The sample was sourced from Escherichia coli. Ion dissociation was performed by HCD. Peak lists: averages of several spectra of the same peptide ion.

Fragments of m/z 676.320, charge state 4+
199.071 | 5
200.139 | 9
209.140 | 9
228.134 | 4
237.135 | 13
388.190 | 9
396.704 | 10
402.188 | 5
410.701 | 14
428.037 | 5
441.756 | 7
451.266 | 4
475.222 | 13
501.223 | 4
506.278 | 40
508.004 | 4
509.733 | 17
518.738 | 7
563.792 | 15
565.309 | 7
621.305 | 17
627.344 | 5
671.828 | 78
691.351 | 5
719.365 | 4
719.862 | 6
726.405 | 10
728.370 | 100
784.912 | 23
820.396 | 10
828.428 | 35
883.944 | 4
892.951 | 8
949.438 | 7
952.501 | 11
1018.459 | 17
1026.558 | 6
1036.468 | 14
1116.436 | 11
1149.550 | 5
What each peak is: y_6 (726.405); y_7^2 +R (441.756); y_8^2 +E (506.278); y_9^2 +D (563.792); y_10^2 +D (621.305); y_11^2 +T (671.828); y_12^2 +I (728.370); y_13^2 +I (784.912); y_14^2 +S (828.428); y_15^2 +E (892.951); b_2 +HV (237.135); b_4 +TL (451.266); b_5 +N (565.309); y_12-H2O^2 (719.365); y_12-NH3^2 (719.862); y_15-H2O^2 (883.944); b_7-H3PO4 (691.351); b_8-H3PO4 (820.396); b_8-H3PO4^2 (410.701); b_9-H3PO4 (949.438); b_9-H3PO4^2 (475.222); b_10-H3PO4 (1036.468); b_10-H2O (1116.436); b_10-H3PO4^2 (518.738); b_11-H3PO4 (1149.550); a_2 (209.140); internal LN-CO (200.139); internal LN (228.134)
Putative peptide: HVTLNGS(ph)EESIITDDERPFVAHR
Probability: 0.95
Modifications: phosphorylation on S7
Backbone bonds with an ion: 13 of 22
Stretches of unproven order: H1-V2, T3-L4, G6-E8, P18-R23